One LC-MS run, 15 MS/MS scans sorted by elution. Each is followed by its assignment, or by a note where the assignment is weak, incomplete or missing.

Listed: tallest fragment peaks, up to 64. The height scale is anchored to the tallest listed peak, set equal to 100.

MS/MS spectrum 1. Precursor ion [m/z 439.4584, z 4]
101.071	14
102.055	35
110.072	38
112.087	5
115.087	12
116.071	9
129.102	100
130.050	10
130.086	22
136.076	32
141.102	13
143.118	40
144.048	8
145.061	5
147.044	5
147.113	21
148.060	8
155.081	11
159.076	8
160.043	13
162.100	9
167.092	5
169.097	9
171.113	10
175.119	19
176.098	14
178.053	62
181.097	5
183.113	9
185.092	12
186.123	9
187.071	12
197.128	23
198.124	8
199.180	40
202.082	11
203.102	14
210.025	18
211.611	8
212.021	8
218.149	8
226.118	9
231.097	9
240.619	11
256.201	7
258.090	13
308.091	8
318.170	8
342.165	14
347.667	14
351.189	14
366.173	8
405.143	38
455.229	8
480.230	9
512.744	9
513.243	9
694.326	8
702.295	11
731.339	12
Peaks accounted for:
148.060,y1
308.091,y2
405.143,y3
731.339,y6
366.173,y6^2
351.189,b2
176.098,b2^2
480.230,b3
240.619,b3^2
694.326,b5
347.667,b5^2
455.229,b7^2
512.744,b8^2
342.165,b8^3
130.050,y1-18
167.092,b2-18^2
102.055,E immonium
110.072,H immonium
112.087,R-17 immonium
513.243,b8^2+i
Likeliest peptide: RH[Carbamidomethyl]EVDKSDPTKPC[Carbamidomethyl]E
Certainty: 45%
Alternative assignments: [Carbamidomethyl]-RHEVDKSDPTKPC[Carbamidomethyl]E (confidence 25%)

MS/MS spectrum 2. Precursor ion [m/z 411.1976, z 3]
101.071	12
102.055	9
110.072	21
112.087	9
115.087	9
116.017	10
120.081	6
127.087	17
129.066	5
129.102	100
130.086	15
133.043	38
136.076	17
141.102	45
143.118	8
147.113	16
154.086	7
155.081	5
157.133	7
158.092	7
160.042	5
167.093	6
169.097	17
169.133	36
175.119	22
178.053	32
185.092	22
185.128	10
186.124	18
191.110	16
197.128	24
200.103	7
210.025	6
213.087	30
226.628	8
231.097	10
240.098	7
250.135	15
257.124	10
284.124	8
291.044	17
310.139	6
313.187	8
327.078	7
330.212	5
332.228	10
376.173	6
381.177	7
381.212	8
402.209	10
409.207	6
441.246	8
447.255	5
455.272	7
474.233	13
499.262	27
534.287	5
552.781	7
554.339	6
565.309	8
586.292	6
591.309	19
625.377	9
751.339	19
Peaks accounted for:
147.113,y1
332.228,y3
447.255,y4
534.287,y5
591.309,y6
751.339,y7
376.173,y7^2
474.233,y9^2
169.097,b2
284.124,b3
381.177,b4
129.102,y1-18
130.086,y1-17
141.102,a2
310.139,int(PDP)
409.207,int(PDPV)
133.043,C(cam) immonium
Likeliest peptide: APDPVC[Carbamidomethyl]GSDGKK at M+1
Certainty: 99%
Alternative assignments: n/a
Explained intensity: 37%; Bond coverage: 9 of 11

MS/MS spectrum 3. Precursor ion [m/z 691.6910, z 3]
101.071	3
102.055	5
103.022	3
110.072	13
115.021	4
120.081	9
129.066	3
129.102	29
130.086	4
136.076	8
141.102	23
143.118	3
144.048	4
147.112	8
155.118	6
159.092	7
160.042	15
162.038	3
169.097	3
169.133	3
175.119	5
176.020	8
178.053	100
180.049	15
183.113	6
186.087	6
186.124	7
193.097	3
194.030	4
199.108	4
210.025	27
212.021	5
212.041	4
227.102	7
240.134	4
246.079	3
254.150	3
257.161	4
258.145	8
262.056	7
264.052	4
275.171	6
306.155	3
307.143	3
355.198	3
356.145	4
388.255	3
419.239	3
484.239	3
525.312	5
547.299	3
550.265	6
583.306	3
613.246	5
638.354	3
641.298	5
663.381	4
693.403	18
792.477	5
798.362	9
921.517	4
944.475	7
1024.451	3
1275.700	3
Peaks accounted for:
147.112,y1
275.171,y2
388.255,y3
525.312,y4
693.403,y6
792.477,y7
921.517,y8
1275.700,y11
638.354,y11^2
944.475,y17^2
186.124,b1
798.362,b7
1024.451,b9
641.298,b11^2
129.102,y1-18
130.086,y1-17
257.161,y2-18
258.145,y2-17
306.155,int(PAH)
355.198,int(PEK)
356.145,int(PEE)
419.239,int(PAHL)
484.239,int(EPEK)
547.299,int(PAHLQ)
583.306,int(PEKEV)
613.246,int(PEEGAE)
101.071,Q immonium
102.055,E immonium
110.072,H immonium
Likeliest peptide: [Carbamidomethyl]-KPEEGAEPEKEVPAHLQK
Certainty: 60%
Alternative assignments: K[Carbamidomethyl]PEEGAEPEKEVPAHLQK (confidence 10%)

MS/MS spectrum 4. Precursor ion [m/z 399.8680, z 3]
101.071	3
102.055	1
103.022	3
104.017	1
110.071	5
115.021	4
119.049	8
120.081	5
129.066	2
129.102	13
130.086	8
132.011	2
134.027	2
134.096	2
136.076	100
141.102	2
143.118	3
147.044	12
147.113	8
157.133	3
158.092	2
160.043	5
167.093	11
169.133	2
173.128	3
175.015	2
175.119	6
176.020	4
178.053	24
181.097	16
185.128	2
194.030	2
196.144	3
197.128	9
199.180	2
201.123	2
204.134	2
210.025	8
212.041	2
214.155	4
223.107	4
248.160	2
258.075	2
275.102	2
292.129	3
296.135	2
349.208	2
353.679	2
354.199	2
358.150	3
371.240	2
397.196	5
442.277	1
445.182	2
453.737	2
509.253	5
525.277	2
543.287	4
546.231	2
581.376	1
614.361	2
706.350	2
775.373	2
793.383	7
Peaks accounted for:
147.113,y1
248.160,y2
349.208,y3
543.287,y4
706.350,y5
353.679,y5^2
793.383,y6
397.196,y6^2
453.737,y7^2
292.129,b2
129.102,y1-18
130.086,y1-17
525.277,y4-18
775.373,y6-18
509.253,y8-17^2
275.102,b2-17
173.128,int(LS-28)
201.123,int(LS)
296.135,int(H[Carbamidomethyl]T)
358.150,int(YH[Carbamidomethyl])
445.182,int(SYH[Carbamidomethyl])
546.231,int(SYH[Carbamidomethyl]T)
101.071,Q immonium
110.071,H immonium
136.076,Y immonium
Likeliest peptide: YQLSYH[Carbamidomethyl]TTK
Certainty: 90%
Alternative assignments: n/a
Precursor mass error: -0.3 ppm; Explained intensity: 54%; Bond coverage: 7 of 8

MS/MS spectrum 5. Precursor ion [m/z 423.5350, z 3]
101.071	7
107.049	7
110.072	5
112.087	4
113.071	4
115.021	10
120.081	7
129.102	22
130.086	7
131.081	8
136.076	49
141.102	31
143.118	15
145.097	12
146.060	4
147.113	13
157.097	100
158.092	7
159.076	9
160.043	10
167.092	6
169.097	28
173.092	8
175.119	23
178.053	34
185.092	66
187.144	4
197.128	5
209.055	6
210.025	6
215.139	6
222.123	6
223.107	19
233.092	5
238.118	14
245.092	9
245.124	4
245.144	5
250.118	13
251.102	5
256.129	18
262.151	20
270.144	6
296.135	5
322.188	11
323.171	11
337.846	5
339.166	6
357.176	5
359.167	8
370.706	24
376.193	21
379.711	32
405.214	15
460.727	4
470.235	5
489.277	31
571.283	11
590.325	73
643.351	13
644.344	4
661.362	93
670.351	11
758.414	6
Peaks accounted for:
147.113,y1
470.235,y3
571.283,y4
670.351,y5
460.727,y7^2
129.102,y1-18
130.086,y1-17
250.118,a2
110.072,H immonium
136.076,Y immonium
Likeliest peptide: NYASYVTH[Carbamidomethyl]EK
Certainty: 35%
Alternative assignments: n/a

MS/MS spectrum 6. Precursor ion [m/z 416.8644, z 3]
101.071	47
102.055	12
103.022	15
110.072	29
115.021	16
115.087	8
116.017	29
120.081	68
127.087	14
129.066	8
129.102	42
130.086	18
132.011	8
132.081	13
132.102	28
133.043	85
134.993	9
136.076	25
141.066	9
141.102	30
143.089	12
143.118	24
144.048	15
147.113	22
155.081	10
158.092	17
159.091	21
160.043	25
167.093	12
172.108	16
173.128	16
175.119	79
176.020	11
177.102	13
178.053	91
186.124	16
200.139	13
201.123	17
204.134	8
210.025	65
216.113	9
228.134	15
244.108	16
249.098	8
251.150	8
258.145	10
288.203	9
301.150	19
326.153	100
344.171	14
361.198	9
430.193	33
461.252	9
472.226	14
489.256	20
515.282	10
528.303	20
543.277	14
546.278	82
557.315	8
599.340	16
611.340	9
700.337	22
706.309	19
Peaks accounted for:
175.119,y1
361.198,y2
489.256,y4
546.278,y5
706.309,y6
186.124,b1
301.150,b2
430.193,b3
543.277,b4
158.092,y1-17
344.171,y2-17
472.226,y4-17
515.282,a4
102.055,E immonium
133.043,C(cam) immonium
159.091,W immonium
Likeliest peptide: [Carbamidomethyl]-KDEIC[Carbamidomethyl]GAGWR
Certainty: 50%
Alternative assignments: KD[Carbamidomethyl]EIC[Carbamidomethyl]GAGWR (confidence 15%); K[Carbamidomethyl]DEIC[Carbamidomethyl]GAGWR (confidence 10%)

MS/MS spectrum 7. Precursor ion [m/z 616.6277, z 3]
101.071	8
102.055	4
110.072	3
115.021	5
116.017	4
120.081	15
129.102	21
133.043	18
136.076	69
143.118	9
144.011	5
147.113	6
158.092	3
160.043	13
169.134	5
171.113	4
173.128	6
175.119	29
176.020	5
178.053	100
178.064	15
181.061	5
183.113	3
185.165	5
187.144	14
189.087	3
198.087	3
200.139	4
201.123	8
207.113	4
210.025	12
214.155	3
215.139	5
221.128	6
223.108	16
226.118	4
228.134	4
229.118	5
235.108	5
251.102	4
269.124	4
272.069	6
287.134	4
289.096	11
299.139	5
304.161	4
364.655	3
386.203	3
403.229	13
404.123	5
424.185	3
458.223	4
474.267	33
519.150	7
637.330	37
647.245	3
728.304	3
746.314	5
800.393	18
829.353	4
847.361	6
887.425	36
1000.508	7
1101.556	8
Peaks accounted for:
175.119,y1
304.161,y2
403.229,y3
474.267,y4
637.330,y5
800.393,y6
887.425,y7
1000.508,y8
1101.556,y9
289.096,b2
404.123,b3
519.150,b4
647.245,b5
746.314,b6
847.361,b7
424.185,b7^2
158.092,y1-17
287.134,y2-17
386.203,y3-17
272.069,b2-17
728.304,b6-18
364.655,b6-18^2
829.353,b7-18
133.043,a1
143.118,int(AV-28)
171.113,int(AV)
173.128,int(VT-28)
183.113,int(VT-18)
187.144,int(TI-28)
201.123,int(VT)
207.113,int(YA-28)
215.139,int(TI)
223.108,int(SY-28)
229.118,int(VE)
235.108,int(YA)
251.102,int(SY)
458.223,int(DDKV)
101.071,Q immonium
102.055,E immonium
136.076,Y immonium
Likeliest peptide: C[Carbamidomethyl]QDDKVTISYYAVER at M+1
Certainty: 99%
Alternative assignments: n/a
Explained intensity: 63%; Bond coverage: 13 of 14

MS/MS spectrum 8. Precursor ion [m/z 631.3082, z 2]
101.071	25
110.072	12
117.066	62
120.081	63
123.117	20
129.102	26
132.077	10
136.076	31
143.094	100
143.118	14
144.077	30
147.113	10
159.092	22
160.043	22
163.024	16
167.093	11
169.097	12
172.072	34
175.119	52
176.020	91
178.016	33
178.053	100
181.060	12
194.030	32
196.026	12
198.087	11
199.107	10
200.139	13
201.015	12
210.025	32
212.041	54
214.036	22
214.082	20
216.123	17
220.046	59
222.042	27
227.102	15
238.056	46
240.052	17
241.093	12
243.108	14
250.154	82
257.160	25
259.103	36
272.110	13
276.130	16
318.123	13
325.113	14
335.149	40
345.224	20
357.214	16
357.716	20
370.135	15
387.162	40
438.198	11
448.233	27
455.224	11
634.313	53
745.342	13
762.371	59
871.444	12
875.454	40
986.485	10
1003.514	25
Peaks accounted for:
175.119,y1
335.149,y2
448.233,y3
634.313,y4
762.371,y5
875.454,y6
1003.514,y7
259.103,b2
387.162,b3
318.123,y2-17
745.342,y5-17
986.485,y7-17
241.093,b2-18
370.135,b3-17
117.066,a1
101.071,Q immonium
159.092,W immonium
Likeliest peptide: [Carbamidomethyl]-SNQLQWIC[Carbamidomethyl]R
Certainty: 70%
Alternative assignments: n/a

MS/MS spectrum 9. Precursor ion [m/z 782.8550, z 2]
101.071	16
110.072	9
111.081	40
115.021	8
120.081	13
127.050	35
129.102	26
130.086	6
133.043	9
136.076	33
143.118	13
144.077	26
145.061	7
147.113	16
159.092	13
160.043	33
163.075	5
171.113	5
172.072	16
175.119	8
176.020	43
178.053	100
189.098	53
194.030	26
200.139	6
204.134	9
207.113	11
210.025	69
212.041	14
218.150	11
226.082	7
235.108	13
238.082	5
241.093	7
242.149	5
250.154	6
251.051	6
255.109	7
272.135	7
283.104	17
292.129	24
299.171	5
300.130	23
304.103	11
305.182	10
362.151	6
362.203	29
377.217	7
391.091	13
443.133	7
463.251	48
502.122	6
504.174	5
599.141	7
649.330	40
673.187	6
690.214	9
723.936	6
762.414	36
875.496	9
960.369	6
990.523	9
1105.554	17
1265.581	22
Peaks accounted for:
147.113,y1
218.150,y2
305.182,y3
362.203,y4
463.251,y5
649.330,y6
762.414,y7
875.496,y8
990.523,y9
1105.554,y10
1265.581,y11
172.072,b1
300.130,b2
690.214,b5
129.102,y1-18
130.086,y1-17
200.139,y2-18
283.104,b2-17
443.133,b3-17
673.187,b5-17
144.077,a1
272.135,a2
391.091,int(C[Carbamidomethyl]DD)
504.174,int(C[Carbamidomethyl]DDI)
101.071,Q immonium
133.043,C(cam) immonium
159.092,W immonium
Likeliest peptide: [Carbamidomethyl]-NQC[Carbamidomethyl]DDILWTGSAK
Certainty: 80%
Alternative assignments: n/a

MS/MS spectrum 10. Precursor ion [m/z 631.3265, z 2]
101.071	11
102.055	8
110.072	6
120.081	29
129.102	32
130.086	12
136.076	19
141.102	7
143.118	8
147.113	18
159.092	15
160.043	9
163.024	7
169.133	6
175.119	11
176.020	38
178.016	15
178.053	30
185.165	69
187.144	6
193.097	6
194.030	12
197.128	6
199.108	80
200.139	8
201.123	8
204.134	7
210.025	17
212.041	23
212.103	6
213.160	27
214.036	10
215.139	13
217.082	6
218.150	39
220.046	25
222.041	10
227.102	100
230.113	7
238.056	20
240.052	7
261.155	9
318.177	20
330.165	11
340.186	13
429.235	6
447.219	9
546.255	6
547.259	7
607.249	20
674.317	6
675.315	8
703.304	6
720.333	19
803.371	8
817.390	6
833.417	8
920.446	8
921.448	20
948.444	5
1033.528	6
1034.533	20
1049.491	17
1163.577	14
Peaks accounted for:
147.113,y1
204.134,y2
261.155,y3
447.219,y4
607.249,y5
720.333,y6
833.417,y7
948.444,y8
1049.491,y9
213.160,b2
429.235,b4
129.102,y1-18
130.086,y1-17
703.304,y6-17
185.165,a2
330.165,int(ITD)
Likeliest peptide: VITDILC[Carbamidomethyl]E[Carbamidomethyl]GGK
Certainty: 65%
Alternative assignments: n/a

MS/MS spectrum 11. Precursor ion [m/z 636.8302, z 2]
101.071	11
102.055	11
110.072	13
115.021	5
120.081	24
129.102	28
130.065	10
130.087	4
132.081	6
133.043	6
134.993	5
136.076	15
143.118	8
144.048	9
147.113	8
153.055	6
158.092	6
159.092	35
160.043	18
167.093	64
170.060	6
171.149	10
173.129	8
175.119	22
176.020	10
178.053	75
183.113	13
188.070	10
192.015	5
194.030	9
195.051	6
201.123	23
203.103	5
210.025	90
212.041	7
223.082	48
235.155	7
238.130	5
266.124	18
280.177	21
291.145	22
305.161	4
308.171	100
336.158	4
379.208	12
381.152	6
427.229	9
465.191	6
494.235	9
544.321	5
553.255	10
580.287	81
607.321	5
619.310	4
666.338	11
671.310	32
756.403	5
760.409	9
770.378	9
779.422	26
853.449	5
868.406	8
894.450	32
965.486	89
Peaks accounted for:
175.119,y1
553.255,y4
666.338,y5
779.422,y6
894.450,y7
965.486,y8
580.287,y9^2
308.171,b2
379.208,b3
494.235,b4
607.321,b5
158.092,y1-17
305.161,y2-17
465.191,y3-17
280.177,a2
381.152,int(H[Carbamidomethyl]AD)
110.072,H immonium
120.081,F immonium
133.043,C(cam) immonium
Likeliest peptide: IH[Carbamidomethyl]ADLIAC[Carbamidomethyl]FR
Certainty: 75%
Alternative assignments: n/a

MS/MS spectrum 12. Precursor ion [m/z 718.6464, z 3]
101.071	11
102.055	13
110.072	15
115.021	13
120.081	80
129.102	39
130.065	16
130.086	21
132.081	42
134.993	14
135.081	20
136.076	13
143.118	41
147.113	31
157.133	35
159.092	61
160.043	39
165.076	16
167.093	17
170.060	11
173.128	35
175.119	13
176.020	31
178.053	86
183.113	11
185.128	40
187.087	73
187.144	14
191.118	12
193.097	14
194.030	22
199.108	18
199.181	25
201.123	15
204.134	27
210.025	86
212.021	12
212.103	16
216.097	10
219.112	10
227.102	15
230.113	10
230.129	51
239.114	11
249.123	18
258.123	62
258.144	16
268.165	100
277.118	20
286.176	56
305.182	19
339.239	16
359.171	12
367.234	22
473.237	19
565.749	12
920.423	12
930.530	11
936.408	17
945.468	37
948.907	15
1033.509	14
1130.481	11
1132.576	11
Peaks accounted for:
147.113,y1
936.408,y8
1130.481,y9
565.749,y9^2
948.907,y15^2
258.123,b2
129.102,y1-18
130.086,y1-17
258.144,y2-18
230.129,a2
102.055,E immonium
110.072,H immonium
120.081,F immonium
159.092,W immonium
Likeliest peptide: AWFEEDVFH[Carbamidomethyl]SGNEC[Carbamidomethyl]LEK
Certainty: 40%
Alternative assignments: n/a

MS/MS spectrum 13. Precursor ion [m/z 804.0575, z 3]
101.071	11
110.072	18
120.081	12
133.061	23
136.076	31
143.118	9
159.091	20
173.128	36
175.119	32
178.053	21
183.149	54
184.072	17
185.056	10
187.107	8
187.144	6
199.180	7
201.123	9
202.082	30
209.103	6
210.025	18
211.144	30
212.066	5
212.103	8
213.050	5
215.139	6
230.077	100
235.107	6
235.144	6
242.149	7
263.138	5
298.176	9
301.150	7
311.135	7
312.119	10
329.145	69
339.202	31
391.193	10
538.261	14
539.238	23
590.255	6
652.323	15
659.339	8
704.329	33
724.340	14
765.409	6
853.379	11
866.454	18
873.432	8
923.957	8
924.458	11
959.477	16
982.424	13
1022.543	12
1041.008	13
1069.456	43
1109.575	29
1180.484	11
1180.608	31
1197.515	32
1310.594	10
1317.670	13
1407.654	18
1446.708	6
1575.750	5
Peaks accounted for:
175.119,y1
539.238,y4
652.323,y5
765.409,y6
866.454,y7
1022.543,y9
1109.575,y10
1180.608,y11
1317.670,y12
659.339,y12^2
1446.708,y13
1575.750,y14
873.432,y16^2
923.957,y17^2
959.477,y18^2
1041.008,y19^2
230.077,b2
329.145,b3
212.066,b2-18
213.050,b2-17
311.135,b3-18
312.119,b3-17
202.082,a2
301.150,a3
173.128,int(VT-28)
187.144,int(TL-28)
201.123,int(VT)
209.103,int(HA)
215.139,int(TL)
235.107,int(YA)
235.144,int(VY-28)
263.138,int(VY)
110.072,H immonium
120.081,F immonium
136.076,Y immonium
924.458,y17^2+i
Likeliest peptide: NDVYATGLEEHASGVTLLGC[Carbamidomethyl]FR at M+1
Certainty: 99%
Alternative assignments: n/a
Explained intensity: 56%; Bond coverage: 16 of 21

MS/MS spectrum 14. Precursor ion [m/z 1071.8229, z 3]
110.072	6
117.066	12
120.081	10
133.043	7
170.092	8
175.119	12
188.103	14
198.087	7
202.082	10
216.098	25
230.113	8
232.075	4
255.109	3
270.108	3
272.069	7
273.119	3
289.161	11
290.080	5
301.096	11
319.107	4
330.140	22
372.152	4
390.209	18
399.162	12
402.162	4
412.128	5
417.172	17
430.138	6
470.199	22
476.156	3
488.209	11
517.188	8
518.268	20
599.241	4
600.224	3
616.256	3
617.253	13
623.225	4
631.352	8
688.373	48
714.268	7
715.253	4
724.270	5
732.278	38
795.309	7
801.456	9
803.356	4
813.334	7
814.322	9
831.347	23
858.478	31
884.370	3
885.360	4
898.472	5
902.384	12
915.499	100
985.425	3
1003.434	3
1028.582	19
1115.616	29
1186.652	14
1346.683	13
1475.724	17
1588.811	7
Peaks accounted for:
175.119,y1
289.161,y2
390.209,y3
518.268,y4
631.352,y5
688.373,y6
801.456,y7
858.478,y8
915.499,y9
1028.582,y10
1115.616,y11
1186.652,y12
1346.683,y13
1475.724,y14
1588.811,y15
216.098,b2
330.140,b3
417.172,b4
488.209,b5
617.253,b6
732.278,b7
831.347,b8
902.384,b9
1003.434,b10
898.472,y9-17
198.087,b2-18
399.162,b4-18
470.199,b5-18
599.241,b6-18
600.224,b6-17
714.268,b7-18
715.253,b7-17
813.334,b8-18
814.322,b8-17
884.370,b9-18
885.360,b9-17
985.425,b10-18
117.066,a1
188.103,a2
803.356,a8
202.082,int(NS)
230.113,int(QT)
232.075,int(C[Carbamidomethyl]A)
255.109,int(ANS-18)
272.069,int(EC[Carbamidomethyl]-18)
273.119,int(ANS)
290.080,int(EC[Carbamidomethyl])
301.096,int(C[Carbamidomethyl]AS-18)
319.107,int(C[Carbamidomethyl]AS)
402.162,int(NSAE)
476.156,int(C[Carbamidomethyl]SNN)
120.081,F immonium
133.043,C(cam) immonium
Likeliest peptide: [Carbamidomethyl]-SANSAEDVATC[Carbamidomethyl]SNNFIEC[Carbamidomethyl]ASIGGLGLQTNR
Certainty: 75%
Alternative assignments: n/a

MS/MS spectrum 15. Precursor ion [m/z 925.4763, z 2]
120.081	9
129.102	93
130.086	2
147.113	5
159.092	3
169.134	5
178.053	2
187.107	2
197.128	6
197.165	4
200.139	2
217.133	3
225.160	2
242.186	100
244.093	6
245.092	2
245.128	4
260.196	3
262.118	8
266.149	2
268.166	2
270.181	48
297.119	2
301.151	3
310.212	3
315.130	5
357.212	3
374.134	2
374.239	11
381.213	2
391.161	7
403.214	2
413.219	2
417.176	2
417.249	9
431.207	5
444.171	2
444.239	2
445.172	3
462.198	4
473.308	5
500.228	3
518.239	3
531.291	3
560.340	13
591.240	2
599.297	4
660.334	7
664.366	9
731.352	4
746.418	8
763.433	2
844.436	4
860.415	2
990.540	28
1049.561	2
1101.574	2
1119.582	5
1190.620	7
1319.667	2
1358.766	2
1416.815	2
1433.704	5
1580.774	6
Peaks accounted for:
147.113,y1
260.196,y2
374.239,y3
473.308,y4
560.340,y5
746.418,y6
990.540,y8
1119.582,y9
1190.620,y10
1319.667,y11
1433.704,y12
1580.774,y13
270.181,b2
417.249,b3
531.291,b4
660.334,b5
860.415,b7
130.086,y1-17
357.212,y3-17
1101.574,y9-18
129.102,a1
242.186,a2
187.107,int(SV)
217.133,int(PF-28)
244.093,int(NE)
245.128,int(PF)
262.118,int(FN)
297.119,int(NEA-18)
301.151,int(SVN)
315.130,int(NEA)
391.161,int(FNE)
431.207,int(PFW)
444.171,int(NEAE)
462.198,int(FNEA)
518.239,int(PFWS)
731.352,int(PFWSVN)
120.081,F immonium
159.092,W immonium
Likeliest peptide: [Carbamidomethyl]-VLFNEAEPFWSVNIK
Certainty: 70%
Alternative assignments: n/a

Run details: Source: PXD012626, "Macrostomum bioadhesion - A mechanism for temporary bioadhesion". Sampled organism(s): Macrostomum lignano. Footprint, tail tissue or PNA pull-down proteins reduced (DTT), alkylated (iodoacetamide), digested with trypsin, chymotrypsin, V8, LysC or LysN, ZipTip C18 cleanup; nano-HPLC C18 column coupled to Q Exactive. Sample conditions: strain: DV1; material: adhesive footprints. Protease for the digest: trypsin. Fragment spectra were generated by HCD and measured on Q Exactive.